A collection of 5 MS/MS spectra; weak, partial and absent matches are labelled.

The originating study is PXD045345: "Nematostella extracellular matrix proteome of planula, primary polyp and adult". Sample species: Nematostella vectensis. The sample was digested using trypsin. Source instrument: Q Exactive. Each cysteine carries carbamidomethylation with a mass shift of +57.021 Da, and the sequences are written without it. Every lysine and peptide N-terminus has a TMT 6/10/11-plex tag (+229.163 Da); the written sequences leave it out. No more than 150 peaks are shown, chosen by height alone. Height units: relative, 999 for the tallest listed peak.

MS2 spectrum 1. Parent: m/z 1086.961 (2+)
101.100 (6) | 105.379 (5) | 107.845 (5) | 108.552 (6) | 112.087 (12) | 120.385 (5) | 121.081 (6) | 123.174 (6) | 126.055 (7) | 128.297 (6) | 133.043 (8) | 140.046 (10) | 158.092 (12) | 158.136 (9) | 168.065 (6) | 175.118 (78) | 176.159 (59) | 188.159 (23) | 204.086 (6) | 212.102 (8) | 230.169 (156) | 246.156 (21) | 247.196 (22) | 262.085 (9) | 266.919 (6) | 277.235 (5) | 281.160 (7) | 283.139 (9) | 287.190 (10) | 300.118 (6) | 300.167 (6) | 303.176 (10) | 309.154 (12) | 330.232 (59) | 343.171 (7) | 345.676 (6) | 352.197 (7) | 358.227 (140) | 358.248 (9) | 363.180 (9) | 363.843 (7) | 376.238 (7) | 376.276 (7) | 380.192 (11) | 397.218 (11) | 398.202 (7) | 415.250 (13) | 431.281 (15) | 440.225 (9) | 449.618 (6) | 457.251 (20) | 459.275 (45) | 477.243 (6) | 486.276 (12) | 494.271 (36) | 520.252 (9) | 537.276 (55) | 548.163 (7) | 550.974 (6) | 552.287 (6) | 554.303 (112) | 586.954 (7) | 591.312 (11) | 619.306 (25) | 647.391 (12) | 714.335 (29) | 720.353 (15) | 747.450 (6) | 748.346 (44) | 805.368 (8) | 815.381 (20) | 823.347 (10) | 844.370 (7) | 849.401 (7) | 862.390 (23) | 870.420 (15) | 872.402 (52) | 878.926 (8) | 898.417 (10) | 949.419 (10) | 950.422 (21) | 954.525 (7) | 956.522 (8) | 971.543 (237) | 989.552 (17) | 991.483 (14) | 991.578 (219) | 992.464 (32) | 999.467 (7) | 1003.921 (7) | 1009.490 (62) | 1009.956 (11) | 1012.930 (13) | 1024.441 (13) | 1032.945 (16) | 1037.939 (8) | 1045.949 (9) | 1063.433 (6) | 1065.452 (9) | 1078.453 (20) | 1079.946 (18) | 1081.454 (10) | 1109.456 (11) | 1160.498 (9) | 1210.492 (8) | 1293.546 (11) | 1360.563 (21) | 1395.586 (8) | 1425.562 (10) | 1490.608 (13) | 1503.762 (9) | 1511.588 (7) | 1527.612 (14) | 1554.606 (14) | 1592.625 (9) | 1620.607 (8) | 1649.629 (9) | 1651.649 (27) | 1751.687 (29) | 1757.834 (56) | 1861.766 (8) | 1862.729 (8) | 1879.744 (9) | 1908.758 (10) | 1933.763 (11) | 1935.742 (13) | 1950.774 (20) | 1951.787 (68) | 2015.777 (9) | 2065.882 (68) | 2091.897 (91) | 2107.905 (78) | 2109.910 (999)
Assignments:
y1: 175.118
y2: 246.156
y4: 457.251
y5: 554.303
y6: 714.335
y7: 815.381
b1: 358.227
b2: 459.275
b3: 619.306
b4: 748.346
b5: 805.368
b6: 862.390
b7: 949.419
b8: 1109.456
b9: 1210.492
y1-NH3: 158.092
y3-NH3: 343.171
y4-NH3: 440.225
y5-NH3: 537.276
y8-CH4SO: 898.417
y9-CH4SO: 999.467
y13-CH4SO: 1360.563
b12-CH4SO: 1554.606
b15-H2O: 1908.758
a1: 330.232
a2: 431.281
a3: 591.312
a4: 720.353
a8: 1081.454
PNA internal: 283.139
PPN internal: 309.154
PPNA internal: 380.192
immonium R-NH3: 112.087
immonium C(cam): 133.043
whole tag: 230.169
b7 isotope: 950.422
Putative peptide: QTCEGGSCTM[+15.9949]TCPPNAR picked at isotope +1
P(correct): 0.99
Explained intensity: 27% | Cleavages seen: 15 of 16

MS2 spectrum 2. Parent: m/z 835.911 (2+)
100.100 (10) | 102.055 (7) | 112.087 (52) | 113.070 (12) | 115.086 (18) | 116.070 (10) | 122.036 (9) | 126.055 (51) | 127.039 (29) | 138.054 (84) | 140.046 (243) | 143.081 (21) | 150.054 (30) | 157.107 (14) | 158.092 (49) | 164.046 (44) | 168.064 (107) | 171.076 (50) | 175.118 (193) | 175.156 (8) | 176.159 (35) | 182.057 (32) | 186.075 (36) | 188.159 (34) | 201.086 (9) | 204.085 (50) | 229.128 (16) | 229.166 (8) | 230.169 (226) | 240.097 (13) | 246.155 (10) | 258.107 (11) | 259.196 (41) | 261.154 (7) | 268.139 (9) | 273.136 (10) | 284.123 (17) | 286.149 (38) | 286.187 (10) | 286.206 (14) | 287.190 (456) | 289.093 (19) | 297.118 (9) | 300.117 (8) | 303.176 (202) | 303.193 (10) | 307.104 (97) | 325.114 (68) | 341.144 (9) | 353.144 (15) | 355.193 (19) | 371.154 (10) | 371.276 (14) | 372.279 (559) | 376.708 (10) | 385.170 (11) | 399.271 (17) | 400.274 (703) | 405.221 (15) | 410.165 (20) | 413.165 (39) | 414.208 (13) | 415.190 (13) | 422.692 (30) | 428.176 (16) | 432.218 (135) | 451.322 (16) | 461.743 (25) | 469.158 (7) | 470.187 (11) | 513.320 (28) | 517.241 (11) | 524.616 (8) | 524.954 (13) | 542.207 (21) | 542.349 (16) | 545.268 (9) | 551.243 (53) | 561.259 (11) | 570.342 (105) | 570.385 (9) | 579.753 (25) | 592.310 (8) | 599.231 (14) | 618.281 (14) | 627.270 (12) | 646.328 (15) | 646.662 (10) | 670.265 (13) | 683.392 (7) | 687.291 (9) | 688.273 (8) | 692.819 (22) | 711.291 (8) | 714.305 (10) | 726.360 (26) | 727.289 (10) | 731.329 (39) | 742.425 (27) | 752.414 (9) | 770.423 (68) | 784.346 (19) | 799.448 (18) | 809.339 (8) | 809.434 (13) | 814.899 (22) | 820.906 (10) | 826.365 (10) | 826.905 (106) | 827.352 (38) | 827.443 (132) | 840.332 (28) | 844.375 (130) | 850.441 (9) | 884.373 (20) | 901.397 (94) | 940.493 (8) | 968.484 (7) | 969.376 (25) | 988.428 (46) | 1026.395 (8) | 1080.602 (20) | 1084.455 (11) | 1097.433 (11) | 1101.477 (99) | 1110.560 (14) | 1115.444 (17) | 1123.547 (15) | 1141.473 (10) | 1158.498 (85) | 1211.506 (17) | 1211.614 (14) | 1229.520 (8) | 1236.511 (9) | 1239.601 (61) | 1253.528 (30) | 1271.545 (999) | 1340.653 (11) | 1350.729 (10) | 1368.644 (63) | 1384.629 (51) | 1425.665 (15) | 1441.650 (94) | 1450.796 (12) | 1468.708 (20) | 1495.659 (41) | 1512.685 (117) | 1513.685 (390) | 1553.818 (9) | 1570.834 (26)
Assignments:
y1: 175.118
y2: 246.155
y3: 303.176
y4: 432.218
y5: 561.259
y6: 618.281
y7: 731.329
y8: 844.375
y8^2: 422.692
y9: 901.397
y10: 988.428
y11: 1101.477
y11^2: 551.243
y12: 1158.498
y12^2: 579.753
y13: 1271.545
y14: 1384.629
y14^2: 692.819
b1: 287.190
b2: 400.274
b3: 513.320
b4: 570.342
b5: 683.392
b6: 770.423
b7: 827.443
b8: 940.493
b10: 1110.560
b11: 1239.601
b12: 1368.644
b13: 1425.665
y1-H2O: 157.107
y1-NH3: 158.092
y2-NH3: 229.128
y3-NH3: 286.149
y4-H2O: 414.208
y4-NH3: 415.190
y7-NH3: 714.305
y8-H2O: 826.365
y8-NH3: 827.352
y9-NH3: 884.373
y11-NH3: 1084.455
y12-NH3: 1141.473
y13-H2O: 1253.528
y13-H2O^2: 627.270
b6-H2O: 752.414
b7-H2O: 809.434
a1: 259.196
a2: 372.279
a4: 542.349
a6: 742.425
a7: 799.448
a11: 1211.614
a12: 1340.653
precursor-H2O^2: 826.905
P[+15.9949]G-CO internal: 143.081
P[+15.9949]G internal: 171.076
P[+15.9949]S internal: 201.086
GP[+15.9949]S-H2O internal: 240.097
GP[+15.9949]S internal: 258.107
P[+15.9949]GP[+15.9949] internal: 284.123
P[+15.9949]GE internal: 300.117
GP[+15.9949]P[+15.9949]G internal: 341.144
P[+15.9949]GP[+15.9949]S internal: 371.154
P[+15.9949]P[+15.9949]GE internal: 413.165
P[+15.9949]GP[+15.9949]SG internal: 428.176
P[+15.9949]P[+15.9949]GEE internal: 542.207
P[+15.9949]P[+15.9949]GEEG internal: 599.231
immonium E: 102.055
immonium R-NH3: 112.087
whole tag: 230.169
Putative peptide: GLP[+15.9949]GP[+15.9949]SGP[+15.9949]P[+15.9949]GEEGAR
P(correct): 0.90
Explained intensity: 70% | Cleavages seen: 14 of 14

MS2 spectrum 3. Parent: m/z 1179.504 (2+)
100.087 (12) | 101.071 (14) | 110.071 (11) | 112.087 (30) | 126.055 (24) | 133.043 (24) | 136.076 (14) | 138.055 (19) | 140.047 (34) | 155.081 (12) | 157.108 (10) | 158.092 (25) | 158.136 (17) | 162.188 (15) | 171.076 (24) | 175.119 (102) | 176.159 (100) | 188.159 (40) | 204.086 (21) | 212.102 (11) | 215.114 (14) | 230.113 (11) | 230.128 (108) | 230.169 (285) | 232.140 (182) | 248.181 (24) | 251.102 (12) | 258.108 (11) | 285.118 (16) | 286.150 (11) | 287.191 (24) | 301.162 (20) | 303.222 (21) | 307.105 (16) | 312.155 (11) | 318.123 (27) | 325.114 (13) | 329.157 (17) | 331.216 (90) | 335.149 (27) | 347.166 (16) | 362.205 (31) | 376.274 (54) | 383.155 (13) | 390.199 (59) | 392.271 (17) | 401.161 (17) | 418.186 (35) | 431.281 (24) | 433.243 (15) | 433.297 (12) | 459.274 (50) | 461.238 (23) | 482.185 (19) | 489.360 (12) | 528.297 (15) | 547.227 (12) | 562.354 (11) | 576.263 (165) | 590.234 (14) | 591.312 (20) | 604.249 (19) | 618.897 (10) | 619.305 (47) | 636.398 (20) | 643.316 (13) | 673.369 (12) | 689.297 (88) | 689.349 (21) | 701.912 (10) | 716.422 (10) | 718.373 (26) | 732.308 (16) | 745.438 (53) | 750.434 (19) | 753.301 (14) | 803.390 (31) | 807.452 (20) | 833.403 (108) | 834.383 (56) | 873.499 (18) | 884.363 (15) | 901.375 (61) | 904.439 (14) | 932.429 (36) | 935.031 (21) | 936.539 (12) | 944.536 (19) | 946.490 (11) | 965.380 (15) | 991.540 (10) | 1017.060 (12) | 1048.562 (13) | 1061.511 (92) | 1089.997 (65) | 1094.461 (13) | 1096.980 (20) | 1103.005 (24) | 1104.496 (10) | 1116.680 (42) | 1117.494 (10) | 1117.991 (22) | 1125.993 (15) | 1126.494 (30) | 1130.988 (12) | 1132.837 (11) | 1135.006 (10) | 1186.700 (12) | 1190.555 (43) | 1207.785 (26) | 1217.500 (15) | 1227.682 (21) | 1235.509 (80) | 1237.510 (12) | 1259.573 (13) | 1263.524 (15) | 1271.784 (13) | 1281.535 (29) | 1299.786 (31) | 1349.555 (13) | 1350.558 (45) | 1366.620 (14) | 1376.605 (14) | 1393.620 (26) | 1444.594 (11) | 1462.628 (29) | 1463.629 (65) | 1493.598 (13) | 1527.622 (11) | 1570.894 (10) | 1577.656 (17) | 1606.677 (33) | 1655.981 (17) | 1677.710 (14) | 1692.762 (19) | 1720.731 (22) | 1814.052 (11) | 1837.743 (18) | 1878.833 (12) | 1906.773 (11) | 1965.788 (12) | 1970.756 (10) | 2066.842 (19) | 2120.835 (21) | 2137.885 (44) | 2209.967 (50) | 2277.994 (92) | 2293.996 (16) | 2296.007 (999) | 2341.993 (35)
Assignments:
y1: 175.119
y2: 232.140
y3: 347.166
y6: 753.301
y8: 965.380
b1: 390.199
b2: 461.238
b3: 576.263
b4: 689.349
b5: 803.390
b6: 932.429
b10: 1393.620
y1-H2O: 157.108
y1-NH3: 158.092
y2-NH3: 215.114
y3-H2O: 329.157
y5-CH4SO: 590.234
y6-CH4SO: 689.297
y8-CH4SO: 901.375
b9-NH3: 1263.524
b10-NH3: 1376.605
a1: 362.205
a2: 433.243
a6: 904.439
immonium R-NH3: 112.087
immonium C(cam): 133.043
whole tag: 230.169
Putative peptide: CADINECSTIPDVCM[+15.9949]N[+0.9840]GR
P(correct): 0.98
Explained intensity: 25% | Cleavages seen: 11 of 17

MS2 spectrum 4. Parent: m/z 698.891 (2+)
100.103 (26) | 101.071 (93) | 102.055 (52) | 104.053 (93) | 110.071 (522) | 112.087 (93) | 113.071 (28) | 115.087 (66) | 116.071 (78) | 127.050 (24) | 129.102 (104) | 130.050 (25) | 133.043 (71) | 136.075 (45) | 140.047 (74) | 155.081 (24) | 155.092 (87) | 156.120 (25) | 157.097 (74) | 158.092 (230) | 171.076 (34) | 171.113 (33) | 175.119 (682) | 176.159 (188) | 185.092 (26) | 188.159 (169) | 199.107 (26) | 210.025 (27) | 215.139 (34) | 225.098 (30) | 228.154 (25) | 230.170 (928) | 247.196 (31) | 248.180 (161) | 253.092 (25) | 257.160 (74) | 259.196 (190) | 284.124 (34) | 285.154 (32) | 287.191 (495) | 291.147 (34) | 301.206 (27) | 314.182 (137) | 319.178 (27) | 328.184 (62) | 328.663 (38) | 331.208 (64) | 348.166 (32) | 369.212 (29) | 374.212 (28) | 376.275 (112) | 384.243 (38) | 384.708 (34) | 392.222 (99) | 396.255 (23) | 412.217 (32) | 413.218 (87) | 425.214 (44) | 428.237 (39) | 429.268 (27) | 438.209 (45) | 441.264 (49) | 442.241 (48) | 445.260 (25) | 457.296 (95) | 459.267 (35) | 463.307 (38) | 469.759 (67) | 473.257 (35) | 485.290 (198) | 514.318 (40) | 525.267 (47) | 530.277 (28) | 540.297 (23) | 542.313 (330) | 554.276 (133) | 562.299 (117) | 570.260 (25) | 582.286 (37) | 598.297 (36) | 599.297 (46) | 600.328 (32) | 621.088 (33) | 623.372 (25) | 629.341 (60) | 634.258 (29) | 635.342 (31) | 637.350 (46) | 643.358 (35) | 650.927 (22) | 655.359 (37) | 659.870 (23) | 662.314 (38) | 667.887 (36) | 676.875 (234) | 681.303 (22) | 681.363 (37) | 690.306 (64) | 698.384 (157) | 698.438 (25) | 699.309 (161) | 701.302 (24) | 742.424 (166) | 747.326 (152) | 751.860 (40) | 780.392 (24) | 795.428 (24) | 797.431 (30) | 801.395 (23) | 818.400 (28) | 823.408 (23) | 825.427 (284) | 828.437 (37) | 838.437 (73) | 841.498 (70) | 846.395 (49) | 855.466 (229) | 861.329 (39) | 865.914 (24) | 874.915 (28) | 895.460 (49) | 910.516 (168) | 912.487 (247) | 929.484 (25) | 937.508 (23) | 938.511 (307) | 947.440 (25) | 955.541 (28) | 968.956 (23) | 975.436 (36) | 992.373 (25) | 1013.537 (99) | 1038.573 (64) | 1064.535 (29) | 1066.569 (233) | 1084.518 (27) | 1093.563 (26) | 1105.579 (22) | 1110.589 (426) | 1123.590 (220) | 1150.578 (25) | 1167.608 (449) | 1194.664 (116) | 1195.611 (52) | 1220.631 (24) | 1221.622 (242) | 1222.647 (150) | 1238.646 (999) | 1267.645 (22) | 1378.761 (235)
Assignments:
y1: 175.119
y3: 331.208
y4: 459.267
y7: 742.424
y8: 855.466
y8^2: 428.237
y9: 912.487
y10: 1013.537
y11: 1110.589
b1: 287.191
b2: 384.243
b3: 485.290
b4: 542.313
b5: 655.359
b7: 825.427
b8: 938.511
b9: 1066.569
b10: 1123.590
y1-NH3: 158.092
y2-NH3: 257.160
y3-NH3: 314.182
y4-NH3: 442.241
y8-NH3: 838.437
y9-NH3: 895.460
y11-NH3: 1093.563
b5-H2O: 637.350
b10-H2O: 1105.579
a1: 259.196
a3: 457.296
a4: 514.318
a7: 797.431
a8: 910.516
a9: 1038.573
GV-CO internal: 129.102
GV internal: 157.097
GP[+15.9949] internal: 171.076
GL internal: 171.113
PT internal: 199.107
GP[+15.9949]P[+15.9949] internal: 284.124
QGV internal: 285.154
P[+15.9949]GLQ internal: 412.217
P[+15.9949]P[+15.9949]GLQ internal: 525.267
P[+15.9949]P[+15.9949]GLQG internal: 582.286
immonium Q: 101.071
immonium R-NH3: 112.087
whole tag: 230.170
Putative peptide: GPTGP[+15.9949]P[+15.9949]GLQGVR
P(correct): 0.75
Runners-up: something else [0.25]

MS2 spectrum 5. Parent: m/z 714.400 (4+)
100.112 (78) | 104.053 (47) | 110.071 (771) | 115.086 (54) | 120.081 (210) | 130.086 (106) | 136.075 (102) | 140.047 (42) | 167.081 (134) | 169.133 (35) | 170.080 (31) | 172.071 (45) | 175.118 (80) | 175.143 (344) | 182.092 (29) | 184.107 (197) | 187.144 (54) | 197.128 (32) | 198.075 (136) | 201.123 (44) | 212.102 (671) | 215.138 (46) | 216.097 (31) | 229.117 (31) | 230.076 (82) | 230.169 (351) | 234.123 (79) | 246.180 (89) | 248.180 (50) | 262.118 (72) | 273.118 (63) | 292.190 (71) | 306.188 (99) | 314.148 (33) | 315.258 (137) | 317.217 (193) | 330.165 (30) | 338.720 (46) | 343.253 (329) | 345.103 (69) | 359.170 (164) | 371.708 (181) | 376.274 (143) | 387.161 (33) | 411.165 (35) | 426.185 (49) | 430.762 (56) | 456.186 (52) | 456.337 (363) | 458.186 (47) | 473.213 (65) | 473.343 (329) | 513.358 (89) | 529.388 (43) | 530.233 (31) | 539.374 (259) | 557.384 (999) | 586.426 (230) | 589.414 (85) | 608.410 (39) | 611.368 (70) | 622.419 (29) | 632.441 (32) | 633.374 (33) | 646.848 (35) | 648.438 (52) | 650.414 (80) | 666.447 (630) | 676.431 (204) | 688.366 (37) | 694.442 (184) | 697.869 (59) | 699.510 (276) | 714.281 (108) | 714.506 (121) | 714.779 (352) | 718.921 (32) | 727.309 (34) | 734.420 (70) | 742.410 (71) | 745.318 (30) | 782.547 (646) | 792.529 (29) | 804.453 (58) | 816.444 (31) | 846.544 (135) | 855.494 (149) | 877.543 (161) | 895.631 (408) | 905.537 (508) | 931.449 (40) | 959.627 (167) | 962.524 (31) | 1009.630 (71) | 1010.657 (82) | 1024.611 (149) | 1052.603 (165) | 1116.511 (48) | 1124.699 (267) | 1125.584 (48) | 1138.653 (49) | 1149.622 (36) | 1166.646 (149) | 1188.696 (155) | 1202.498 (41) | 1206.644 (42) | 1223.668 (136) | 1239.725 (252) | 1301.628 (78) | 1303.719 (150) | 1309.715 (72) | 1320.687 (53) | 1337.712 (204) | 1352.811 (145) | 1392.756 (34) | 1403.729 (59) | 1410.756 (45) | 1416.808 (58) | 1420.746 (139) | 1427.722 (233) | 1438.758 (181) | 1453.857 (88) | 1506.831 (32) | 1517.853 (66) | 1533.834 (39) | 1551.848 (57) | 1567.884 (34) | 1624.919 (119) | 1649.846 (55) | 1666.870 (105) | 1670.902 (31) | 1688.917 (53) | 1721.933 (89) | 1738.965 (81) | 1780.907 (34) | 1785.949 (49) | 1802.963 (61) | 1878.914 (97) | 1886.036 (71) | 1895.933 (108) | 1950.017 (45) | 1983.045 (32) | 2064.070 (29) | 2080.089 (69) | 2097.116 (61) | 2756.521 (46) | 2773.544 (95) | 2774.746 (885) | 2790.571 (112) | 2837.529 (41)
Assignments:
b1: 343.253
b2: 456.337
b3: 557.384
b4: 694.442
b6: 905.537
b7: 1052.603
b8: 1166.646
b9: 1223.668
b10: 1337.712
b11: 1438.758
b12: 1551.848
b13: 1666.870
b14: 1780.907
b15: 1895.933
y14-NH3: 1785.949
b3-H2O: 539.374
b4-H2O: 676.431
b4-H2O^2: 338.720
b9-NH3: 1206.644
b10-NH3: 1320.687
b11-H2O: 1420.746
b12-H2O: 1533.834
b13-NH3: 1649.846
b15-NH3: 1878.914
a1: 315.258
a3: 529.388
a4: 666.447
a6: 877.543
a7: 1024.611
a8: 1138.653
a10: 1309.715
a11: 1410.756
GNT internal: 273.118
TLD internal: 330.165
DND internal: 345.103
PNF internal: 359.170
NGNT internal: 387.161
LDND internal: 458.186
PNFN internal: 473.213
PNFNG internal: 530.233
immonium M: 104.053
immonium H: 110.071
immonium F: 120.081
whole tag: 230.169
Putative peptide: IITHPNFNGNTLDNDIMLIKL
P(correct): 0.99
Explained intensity: 40% | Cleavages seen: 14 of 20